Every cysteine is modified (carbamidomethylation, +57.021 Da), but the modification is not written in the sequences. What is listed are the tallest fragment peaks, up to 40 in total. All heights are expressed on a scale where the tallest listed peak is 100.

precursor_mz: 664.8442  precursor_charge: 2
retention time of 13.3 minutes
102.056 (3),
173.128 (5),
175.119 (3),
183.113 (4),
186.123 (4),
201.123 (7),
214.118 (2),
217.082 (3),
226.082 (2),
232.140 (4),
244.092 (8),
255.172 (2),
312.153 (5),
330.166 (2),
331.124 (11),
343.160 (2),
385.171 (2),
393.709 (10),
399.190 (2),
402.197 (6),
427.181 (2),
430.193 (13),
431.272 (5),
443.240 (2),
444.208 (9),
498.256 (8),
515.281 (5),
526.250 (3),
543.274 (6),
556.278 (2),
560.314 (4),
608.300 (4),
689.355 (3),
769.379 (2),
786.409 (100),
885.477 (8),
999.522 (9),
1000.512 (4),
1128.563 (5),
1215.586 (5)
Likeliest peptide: ISENVPEEAKGR (very strong, 99%)
Modifications: none | Elemental formula: C55H93N17O21 | Cleavages seen: 10 of 11 | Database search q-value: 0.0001 | Precursor neutral mass: 1327.674 Da
Labelled peaks: 175.119 y1 | 232.140 y2 | 431.272 y4 | 560.314 y5 | 689.355 y6 | 786.409 y7 | 393.709 y7++ | 885.477 y8 | 443.240 y8++ | 999.522 y9 | 1128.563 y10 | 1215.586 y11 | 608.300 y11++ | 201.123 b2 | 330.166 b3 | 444.208 b4 | 543.274 b5 | 769.379 b7 | 556.278 y10-NH3++ | 183.113 b2-H2O | 312.153 b3-H2O | 427.181 b4-NH3 | 526.250 b5-NH3 | 173.128 a2 | 515.281 a5 | 186.123 int(KG) | 214.118 int(NV) | 217.082 int(SE) | 226.082 int(EN-H2O) | 244.092 int(EN) | 331.124 int(SEN) | 343.160 int(ENV) | 430.193 int(SENV) | 102.056 imm(E)

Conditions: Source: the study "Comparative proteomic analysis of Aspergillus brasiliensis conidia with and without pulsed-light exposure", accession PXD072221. Material from Aspergillus brasiliensis CBS 101740 was analysed. The peptides come from proteins digested with trypsin. Measurements were performed with Q Exactive HF as the instrument.